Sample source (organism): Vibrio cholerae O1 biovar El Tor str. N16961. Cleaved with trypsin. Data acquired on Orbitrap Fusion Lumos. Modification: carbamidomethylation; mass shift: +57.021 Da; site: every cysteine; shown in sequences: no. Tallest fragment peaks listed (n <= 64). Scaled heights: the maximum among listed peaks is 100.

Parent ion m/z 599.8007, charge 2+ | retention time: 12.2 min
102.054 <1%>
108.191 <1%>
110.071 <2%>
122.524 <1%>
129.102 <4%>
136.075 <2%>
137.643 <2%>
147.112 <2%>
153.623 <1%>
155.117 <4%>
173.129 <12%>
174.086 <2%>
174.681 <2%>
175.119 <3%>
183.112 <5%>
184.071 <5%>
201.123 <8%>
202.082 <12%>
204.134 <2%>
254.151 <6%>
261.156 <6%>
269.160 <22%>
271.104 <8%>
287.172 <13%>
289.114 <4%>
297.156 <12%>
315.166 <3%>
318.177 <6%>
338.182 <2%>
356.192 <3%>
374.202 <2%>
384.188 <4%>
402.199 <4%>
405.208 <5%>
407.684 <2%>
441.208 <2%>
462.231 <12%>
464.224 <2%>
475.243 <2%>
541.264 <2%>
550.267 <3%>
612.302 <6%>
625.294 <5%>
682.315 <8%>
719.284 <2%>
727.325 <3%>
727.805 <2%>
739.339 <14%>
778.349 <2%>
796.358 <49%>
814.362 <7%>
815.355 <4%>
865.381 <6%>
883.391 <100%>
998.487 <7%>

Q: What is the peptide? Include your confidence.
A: VTAISDHHYR
ID confidence: near certain

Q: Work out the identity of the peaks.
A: 110.071: Imm-H; 136.075: Imm-Y; 173.129: a2; 175.119: y1; 183.112: b2-H2O; 201.123: b2; 254.151: b3-H2O; 338.182: y2; 407.684: y6++; 464.224: y7++; 475.243: y3; 541.264: y9-H2O++; 550.267: y9++; 612.302: y4; 727.325: y5; 814.362: y6; 998.487: y8

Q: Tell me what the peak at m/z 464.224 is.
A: The annotation at m/z 464.224 is y7++, which stands for the last 7 residues (ISDHHYR), charge 2+.

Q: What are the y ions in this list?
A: y1, y2, y3, y4, y5, y6, y7, y8 and y9.

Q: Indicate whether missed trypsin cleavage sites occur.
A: No missed sites.